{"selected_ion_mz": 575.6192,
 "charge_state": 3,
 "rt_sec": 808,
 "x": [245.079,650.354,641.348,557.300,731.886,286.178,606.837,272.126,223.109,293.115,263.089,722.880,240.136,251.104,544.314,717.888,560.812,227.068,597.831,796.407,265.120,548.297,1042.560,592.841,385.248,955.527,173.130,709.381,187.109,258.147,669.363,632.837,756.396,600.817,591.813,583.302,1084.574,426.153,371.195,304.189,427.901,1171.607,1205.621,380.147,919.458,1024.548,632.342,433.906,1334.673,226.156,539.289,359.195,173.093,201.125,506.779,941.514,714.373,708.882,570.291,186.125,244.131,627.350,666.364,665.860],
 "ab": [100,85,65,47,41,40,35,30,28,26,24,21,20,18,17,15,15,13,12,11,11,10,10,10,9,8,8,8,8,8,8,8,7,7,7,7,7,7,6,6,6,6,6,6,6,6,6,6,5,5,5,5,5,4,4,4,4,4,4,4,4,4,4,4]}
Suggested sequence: KETGKPKGDATVSYED (99%)
Modified residues: none
Formula: C73H117N19O29
Calculated monoisotopic mass: 1723.8265 Da
Mass error: +5.4 ppm
Intensity explained: 68%
Bond coverage: 10 of 15
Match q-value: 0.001
Source protein: RNA-binding protein EWS (EWSR1, Q01844)
Location: 404-419
Taxon: Homo sapiens
Order not shown by the fragments: K1-E2, G4-K5, P6-D9
Ions assigned: 173.093 int AT, 173.130 int TV-CO, 186.125 int GK, 187.109 int VS, 201.125 int TV, 223.109 int SY-CO, 226.156 int KP, 240.136 b2-H2O, 245.079 y2-H2O, 251.104 int SY, 258.147 b2, 263.089 y2, 265.120 int YE-CO, 293.115 int YE, 359.195 b3, 380.147 int SYE, 426.153 y3, 506.779 b10(2+), 544.314 b5, 548.297 b11-H2O(2+), 557.300 b11(2+), 570.291 int PKGDAT, 597.831 b12-H2O(2+), 606.837 b12(2+), 641.348 b13-H2O(2+), 650.354 b13(2+), 722.880 b14-H2O(2+), 731.886 b14(2+), 796.407 b15(2+), 941.514 b9

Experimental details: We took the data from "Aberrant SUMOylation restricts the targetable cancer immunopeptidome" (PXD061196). Biological source: Homo sapiens. Sample details: strain: Karpas-1106P; material: cells (cell line); health: primary mediastinal large B-cell lymphoma; extract: HLA class-I bound peptides (W6/32 immunopurification). The experiment did not involve protease digestion of the sample. Acquisition: HCD on Q Exactive.